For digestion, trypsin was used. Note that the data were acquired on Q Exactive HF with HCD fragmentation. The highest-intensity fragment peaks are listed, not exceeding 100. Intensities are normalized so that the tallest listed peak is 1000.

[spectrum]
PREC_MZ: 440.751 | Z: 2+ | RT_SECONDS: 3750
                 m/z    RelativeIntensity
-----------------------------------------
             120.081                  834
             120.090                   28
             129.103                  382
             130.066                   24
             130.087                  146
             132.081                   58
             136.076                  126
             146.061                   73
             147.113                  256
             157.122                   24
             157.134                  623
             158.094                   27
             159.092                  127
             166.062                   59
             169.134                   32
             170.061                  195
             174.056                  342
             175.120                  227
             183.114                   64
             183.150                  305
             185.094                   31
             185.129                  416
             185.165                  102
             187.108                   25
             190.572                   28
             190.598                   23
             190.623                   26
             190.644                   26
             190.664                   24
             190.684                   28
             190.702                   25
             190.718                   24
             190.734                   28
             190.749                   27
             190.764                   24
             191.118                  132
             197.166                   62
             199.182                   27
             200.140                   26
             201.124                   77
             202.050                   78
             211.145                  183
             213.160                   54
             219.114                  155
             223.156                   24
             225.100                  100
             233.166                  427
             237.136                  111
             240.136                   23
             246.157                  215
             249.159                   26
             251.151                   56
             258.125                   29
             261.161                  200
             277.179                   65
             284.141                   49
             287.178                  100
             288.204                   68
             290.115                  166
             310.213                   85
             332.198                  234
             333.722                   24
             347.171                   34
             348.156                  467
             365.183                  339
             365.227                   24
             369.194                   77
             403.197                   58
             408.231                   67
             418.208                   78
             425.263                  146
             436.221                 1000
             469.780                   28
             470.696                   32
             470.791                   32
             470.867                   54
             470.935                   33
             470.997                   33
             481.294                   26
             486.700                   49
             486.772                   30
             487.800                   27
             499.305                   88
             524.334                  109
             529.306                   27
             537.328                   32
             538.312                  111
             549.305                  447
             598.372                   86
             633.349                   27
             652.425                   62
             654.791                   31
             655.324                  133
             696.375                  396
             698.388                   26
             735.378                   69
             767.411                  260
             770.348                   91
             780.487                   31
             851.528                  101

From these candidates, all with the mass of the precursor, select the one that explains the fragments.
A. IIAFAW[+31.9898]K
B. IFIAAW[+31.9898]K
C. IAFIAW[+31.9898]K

Answer: C (IAFIAW[+31.9898]K). Matched ions (b and y): 4 for A, 5 for B and 8 for C.

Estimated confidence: very likely, 90%
Fragment assignments:
- imm(F), 120.08
- y1-H2O, 129.10
- y1-NH3, 130.09
- y1, 147.11
- a2, 157.13
- imm(W), 159.09
- b2, 185.13
- int AF-CO, 191.12
- int AF, 219.11
- int FI-CO, 233.17
- int FI, 261.16
- int AW[+31.9898], 290.12
- b3, 332.20
- y2-H2O, 347.17
- y2-NH3, 348.16
- y2, 365.18
- int IAW[+31.9898], 403.20
- y3-H2O, 418.21
- y3, 436.22
- y4, 549.31
- y5, 696.38
- y6, 767.41